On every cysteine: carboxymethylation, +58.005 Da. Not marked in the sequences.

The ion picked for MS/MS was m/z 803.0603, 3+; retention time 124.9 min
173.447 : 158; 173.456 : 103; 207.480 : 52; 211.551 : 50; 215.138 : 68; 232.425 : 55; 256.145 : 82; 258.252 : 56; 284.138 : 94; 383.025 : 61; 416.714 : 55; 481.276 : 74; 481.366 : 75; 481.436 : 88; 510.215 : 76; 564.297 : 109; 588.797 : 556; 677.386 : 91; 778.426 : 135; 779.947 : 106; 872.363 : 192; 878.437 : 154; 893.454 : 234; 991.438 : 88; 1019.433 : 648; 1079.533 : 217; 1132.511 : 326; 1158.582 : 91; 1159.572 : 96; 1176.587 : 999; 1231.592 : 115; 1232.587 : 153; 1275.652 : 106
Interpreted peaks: 215.14: internal IT, 256.15: internal PW-28, 284.14: internal PW, 510.22: b8^2+, 564.30: y5, 588.80: y10^2+, 677.39: y6, 778.43: y7, 872.36: b7, 893.45: y8, 991.44: a8, 1019.43: b8, 1079.53: y9, 1132.51: b9, 1158.58: y10-18, 1159.57: y10-17, 1176.59: y10, 1231.59: b10, 1232.59: b10 isotope, 1275.65: y11
Peptide matches:
1) MHITLCDFIVPWDTLSTTQK (prob. 0.90)
Theoretical neutral mass: 2406.1600 Da
Precursor error: -0.4 ppm
Cleavages seen: 9 of 19
From protein: Metalloproteinase inhibitor 2 (TIMP2, P16035)
Position in protein: 122-141
Taxon: Homo sapiens
Precursor neutral mass: 2406.159 Da

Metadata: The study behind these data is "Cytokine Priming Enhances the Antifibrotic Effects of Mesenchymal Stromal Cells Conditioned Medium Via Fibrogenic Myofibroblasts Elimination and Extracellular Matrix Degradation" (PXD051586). Source species: Homo sapiens. Sample details: strain: adipose-derived mesenchymal stromal cells; material: conditioned medium; treatment: none (resting); extract: proteins retained on 3 kDa filter. enzyme=trypsin. MS used: Orbitrap Fusion.